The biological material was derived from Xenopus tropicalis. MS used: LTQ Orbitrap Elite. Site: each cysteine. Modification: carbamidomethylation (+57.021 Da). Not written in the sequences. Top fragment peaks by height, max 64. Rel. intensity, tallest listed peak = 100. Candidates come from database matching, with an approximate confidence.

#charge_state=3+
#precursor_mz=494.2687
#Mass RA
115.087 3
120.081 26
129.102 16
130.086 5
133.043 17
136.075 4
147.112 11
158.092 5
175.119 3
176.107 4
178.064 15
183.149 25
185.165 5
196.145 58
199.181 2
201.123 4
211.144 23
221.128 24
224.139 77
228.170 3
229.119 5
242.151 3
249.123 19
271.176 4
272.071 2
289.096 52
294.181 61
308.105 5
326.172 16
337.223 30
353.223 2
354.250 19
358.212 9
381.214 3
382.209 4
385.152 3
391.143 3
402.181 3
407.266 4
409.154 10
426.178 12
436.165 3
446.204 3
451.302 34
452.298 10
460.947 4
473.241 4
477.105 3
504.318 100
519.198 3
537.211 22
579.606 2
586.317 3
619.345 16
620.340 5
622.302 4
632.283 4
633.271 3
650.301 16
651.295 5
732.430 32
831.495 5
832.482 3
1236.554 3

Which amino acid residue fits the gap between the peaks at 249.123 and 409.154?
The observed gap, 160.031, agrees with the residue mass of cysteine (C) with carbamidomethylation, 160.031.

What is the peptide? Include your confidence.
- TFCQLVLDPIFK (99%)

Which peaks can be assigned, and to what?
immonium F = 120.081, y(1)-H2O = 129.102, y(1)-NH3 = 130.086, immonium C(cam) = 133.043, y(1) = 147.112, internal PI-CO = 183.149, internal LD-CO = 201.123, internal PI = 211.144, a(2) = 221.128, internal LD = 229.119, internal QL = 242.151, b(2) = 249.123, internal CQ = 289.096, y(2) = 294.181, internal FC = 308.105, internal LDP = 326.172, y(9)+++ = 358.212, b(3)-H2O = 391.143, internal CQL = 402.181, y(3) = 407.266, b(3) = 409.154, internal FCQ = 436.165, internal DPIF = 473.241, y(4) = 504.318, b(4)-H2O = 519.198, b(4) = 537.211, y(5) = 619.345, y(5) iso1 = 620.340, a(5) = 622.302, b(5)-H2O = 632.283, b(5)-NH3 = 633.271, b(5) = 650.301, b(5) iso1 = 651.295, y(6) = 732.430, y(7) = 831.495